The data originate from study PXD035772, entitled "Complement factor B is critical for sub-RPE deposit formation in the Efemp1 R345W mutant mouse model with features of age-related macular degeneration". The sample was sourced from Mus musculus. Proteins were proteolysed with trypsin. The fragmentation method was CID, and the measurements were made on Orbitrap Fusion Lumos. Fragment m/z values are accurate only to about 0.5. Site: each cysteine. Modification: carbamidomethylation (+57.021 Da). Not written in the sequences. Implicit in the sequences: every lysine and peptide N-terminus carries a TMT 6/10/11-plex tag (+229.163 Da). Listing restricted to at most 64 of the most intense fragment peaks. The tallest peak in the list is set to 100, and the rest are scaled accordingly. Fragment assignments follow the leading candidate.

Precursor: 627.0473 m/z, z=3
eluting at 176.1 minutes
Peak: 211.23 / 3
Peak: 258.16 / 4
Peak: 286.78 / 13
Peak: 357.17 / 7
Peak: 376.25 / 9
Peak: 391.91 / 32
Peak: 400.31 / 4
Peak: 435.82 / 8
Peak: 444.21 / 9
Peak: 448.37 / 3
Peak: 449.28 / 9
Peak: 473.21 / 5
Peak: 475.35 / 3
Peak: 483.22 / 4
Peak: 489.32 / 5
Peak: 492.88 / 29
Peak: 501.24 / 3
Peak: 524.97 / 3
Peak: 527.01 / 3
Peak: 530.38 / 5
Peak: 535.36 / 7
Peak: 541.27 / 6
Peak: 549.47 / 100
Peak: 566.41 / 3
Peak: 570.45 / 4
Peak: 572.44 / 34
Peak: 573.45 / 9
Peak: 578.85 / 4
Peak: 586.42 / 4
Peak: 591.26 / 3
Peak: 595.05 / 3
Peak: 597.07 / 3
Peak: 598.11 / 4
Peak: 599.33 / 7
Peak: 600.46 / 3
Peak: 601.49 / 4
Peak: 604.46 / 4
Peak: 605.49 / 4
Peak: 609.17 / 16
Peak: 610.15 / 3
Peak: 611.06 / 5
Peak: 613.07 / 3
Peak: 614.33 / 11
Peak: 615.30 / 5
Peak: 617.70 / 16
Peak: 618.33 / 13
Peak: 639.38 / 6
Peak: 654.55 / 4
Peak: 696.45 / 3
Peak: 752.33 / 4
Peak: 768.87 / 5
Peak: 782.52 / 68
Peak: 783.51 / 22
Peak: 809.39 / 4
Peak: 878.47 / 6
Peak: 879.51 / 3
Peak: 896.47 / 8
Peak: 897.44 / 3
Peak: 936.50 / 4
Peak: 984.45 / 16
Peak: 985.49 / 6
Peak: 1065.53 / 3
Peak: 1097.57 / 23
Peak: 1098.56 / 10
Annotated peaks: y1 +K at 376.25, y2 +V at 475.35, y3 +P at 572.44, y3^2+ at 286.78, y5 +PI at 782.52, y5^2+ at 391.91, y6^2+ +I at 448.37, y9^2+ +EAN at 605.49, b2 +TI at 444.21, b6^2+ at 435.82, b7 +N at 984.45, b7^2+ at 492.88, b8 +I at 1097.57, b8^2+ at 549.47, y3 M+1 at 573.45, y5 M+1 at 783.51, b7 M+1 at 985.49, b8 M+1 at 1098.56
Peptide: TIPEEANIPIPVK 99%
Mods: only the fixed ones
Chemical formula: C81[13C]8H149N17[15N]2O24
Backbone bonds with an ion: 8 of 12
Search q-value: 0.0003
Protein match: Peptidyl-glycine alpha-amidating monooxygenase (Pam, P97467)